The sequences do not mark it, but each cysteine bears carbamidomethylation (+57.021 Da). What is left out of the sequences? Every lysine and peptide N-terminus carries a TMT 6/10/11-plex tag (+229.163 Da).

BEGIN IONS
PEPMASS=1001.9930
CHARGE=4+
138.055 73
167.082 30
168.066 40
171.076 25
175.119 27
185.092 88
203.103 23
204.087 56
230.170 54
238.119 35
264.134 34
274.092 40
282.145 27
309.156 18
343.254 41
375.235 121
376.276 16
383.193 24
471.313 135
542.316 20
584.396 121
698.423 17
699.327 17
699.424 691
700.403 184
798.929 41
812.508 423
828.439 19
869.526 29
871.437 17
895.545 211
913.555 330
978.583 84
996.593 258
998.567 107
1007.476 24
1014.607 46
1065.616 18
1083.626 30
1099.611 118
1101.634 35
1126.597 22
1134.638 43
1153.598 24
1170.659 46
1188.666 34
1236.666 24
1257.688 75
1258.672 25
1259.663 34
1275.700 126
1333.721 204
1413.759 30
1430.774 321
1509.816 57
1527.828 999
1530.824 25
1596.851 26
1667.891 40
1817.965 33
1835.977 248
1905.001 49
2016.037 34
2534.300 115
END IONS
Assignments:
y1 +R	175.119
y3 +LS	375.235
y6 +PLD	700.403
y9 +GQI	998.567
y10 +T	1099.611
y11 +H	1236.666
y12 +P	1333.721
y13 +P	1430.774
y14 +P	1527.828
b1 +I	343.254
b3 +GA	471.313
b4 +L	584.396
b5 +D	699.424
b6 +L	812.508
b7 +T	913.555
b8 +T	1014.607
b9 +S	1101.634
b10 +S	1188.666
b11 +S	1275.700
b17	1905.001
y13-NH3	1413.759
y14-H2O	1509.816
y15-H3PO4	1596.851
y15-H3PO4(2+)	798.929
y16-H3PO4	1667.891
y18-H3PO4	1835.977
b7-H2O	895.545
b8-H2O	996.593
b9-H2O	1083.626
b10-H2O	1170.659
b11-H2O	1257.688
int. SP-H2O	167.082
int. SP	185.092
int. TT	203.103
tag ion	230.170
Peptide: IGALDLTTSSSPTTTTQS[+79.9663]PAAS[+79.9663]PPPHTGQIPLDLSR (fair, 75%) or IGALDLTTSSSPT[+79.9663]TTTQSPAAS[+79.9663]PPPHTGQIPLDLSR (speculative, 5%) or IGALDLTTSSSPTTTT[+79.9663]QSPAAS[+79.9663]PPPHTGQIPLDLSR (speculative, 5%) or IGALDLTTSSSPTT[+79.9663]TTQSPAAS[+79.9663]PPPHTGQIPLDLSR (speculative, 5%)
The peaks do not settle the modification site.
Protein match: Ras-specific guanine nucleotide-releasing factor 2 (RASGRF2, O14827)
Position in protein: 755-790
Precursor neutral mass: 4003.943 Da

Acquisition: The sample was sourced from Homo sapiens. Recorded for this sample: strain: hiPSC-derived retinal pigment epithelium (from IMR-90 fibroblast iPSCs); material: cells. Digestion: trypsin. The spectra were recorded on Q Exactive. These are deconvoluted peaks, so an ion of higher charge, the precursor included, can appear at its 1+ m/z.